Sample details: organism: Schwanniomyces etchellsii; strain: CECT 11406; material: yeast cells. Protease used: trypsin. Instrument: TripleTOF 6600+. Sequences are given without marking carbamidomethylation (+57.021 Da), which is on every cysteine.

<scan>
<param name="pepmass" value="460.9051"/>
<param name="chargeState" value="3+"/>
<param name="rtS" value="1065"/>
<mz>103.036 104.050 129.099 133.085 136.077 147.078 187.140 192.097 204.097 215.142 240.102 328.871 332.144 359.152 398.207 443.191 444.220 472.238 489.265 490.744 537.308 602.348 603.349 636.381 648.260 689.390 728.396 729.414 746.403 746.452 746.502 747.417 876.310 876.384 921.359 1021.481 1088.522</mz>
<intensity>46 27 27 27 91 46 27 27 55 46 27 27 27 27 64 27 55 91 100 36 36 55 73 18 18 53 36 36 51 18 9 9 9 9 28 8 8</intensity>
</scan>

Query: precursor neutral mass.
With 1.00728 as the proton mass, (m/z − 1.00728) × 3 = 1379.693 Da.

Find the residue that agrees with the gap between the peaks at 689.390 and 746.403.
The spacing of 57.013 matches glycine (G), whose residue mass is 57.021.

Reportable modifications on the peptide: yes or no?
Nope.

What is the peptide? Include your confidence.
ITEQYGSLDNLK (0.99)

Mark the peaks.
489.265: y4 | 472.238: b4 | 136.077: imm(Y) | 602.348: y5 | 689.390: y6 | 746.403: y7 | 215.142: b2 | 728.396: y7-H2O

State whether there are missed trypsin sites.
There are none.